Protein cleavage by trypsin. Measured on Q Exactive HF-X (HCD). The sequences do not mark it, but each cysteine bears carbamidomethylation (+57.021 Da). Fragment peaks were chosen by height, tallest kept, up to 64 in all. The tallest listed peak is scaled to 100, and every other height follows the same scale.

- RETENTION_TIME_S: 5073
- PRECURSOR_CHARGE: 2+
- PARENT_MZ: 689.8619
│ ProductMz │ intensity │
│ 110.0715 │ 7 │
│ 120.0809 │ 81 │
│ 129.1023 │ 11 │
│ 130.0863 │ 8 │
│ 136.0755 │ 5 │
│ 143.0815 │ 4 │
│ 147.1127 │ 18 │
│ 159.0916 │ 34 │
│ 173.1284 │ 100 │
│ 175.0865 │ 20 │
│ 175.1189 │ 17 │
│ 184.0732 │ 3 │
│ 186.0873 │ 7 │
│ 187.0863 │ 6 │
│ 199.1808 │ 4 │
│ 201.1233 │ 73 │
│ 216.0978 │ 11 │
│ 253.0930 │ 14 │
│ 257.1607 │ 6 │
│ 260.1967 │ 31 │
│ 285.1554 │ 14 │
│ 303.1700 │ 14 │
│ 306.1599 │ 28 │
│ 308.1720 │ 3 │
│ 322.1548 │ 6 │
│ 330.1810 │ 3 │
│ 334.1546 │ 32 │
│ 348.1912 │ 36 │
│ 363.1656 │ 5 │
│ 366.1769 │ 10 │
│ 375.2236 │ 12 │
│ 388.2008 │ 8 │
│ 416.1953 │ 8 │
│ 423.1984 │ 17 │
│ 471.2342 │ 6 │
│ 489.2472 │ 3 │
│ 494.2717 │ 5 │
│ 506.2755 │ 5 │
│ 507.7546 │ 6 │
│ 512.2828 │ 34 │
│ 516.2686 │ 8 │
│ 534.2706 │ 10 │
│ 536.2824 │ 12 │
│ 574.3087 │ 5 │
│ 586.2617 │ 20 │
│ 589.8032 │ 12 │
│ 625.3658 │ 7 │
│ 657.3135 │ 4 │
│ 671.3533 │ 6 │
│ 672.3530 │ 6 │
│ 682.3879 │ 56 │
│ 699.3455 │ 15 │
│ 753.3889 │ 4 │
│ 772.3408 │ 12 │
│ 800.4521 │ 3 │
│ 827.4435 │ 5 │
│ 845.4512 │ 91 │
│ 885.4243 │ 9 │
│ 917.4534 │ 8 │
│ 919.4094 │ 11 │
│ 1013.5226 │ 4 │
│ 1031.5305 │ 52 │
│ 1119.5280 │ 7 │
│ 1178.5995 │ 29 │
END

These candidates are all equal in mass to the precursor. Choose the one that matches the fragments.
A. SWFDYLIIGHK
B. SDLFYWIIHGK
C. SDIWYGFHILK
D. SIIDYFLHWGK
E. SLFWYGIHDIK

E = SLFWYGIHDIK. b and y ion matches: 1 for A, 1 for B, 3 for C, 4 for D and 15 for E.

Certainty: confident
Identified fragments: 147.1127 (y1 +K), 260.1967 (y2 +I), 375.2236 (y3 +D), 512.2828 (y4 +H), 625.3658 (y5 +I), 682.3879 (y6 +G), 845.4512 (y7 +Y), 1031.5305 (y8 +W), 516.2686 (y8²⁺), 1178.5995 (y9 +F), 589.8032 (y9²⁺), 201.1233 (b2 +SL), 348.1912 (b3 +F), 534.2706 (b4 +W), 1119.5280 (b9), 129.1023 (y1-H2O), 130.0863 (y1-NH3), 494.2717 (y4-H2O), 827.4435 (y7-H2O), 1013.5226 (y8-H2O), 507.7546 (y8-NH3²⁺), 330.1810 (b3-H2O), 173.1284 (a2), 506.2755 (a4), 253.0930 (int(HD)), 306.1599 (int(FW-CO)), 308.1720 (int(GIH)), 334.1546 (int(FW)), 366.1769 (int(IHD)), 423.1984 (int(GIHD)), 471.2342 (int(YGIH)), 110.0715 (imm H), 120.0809 (imm F), 136.0755 (imm Y), 159.0916 (imm W)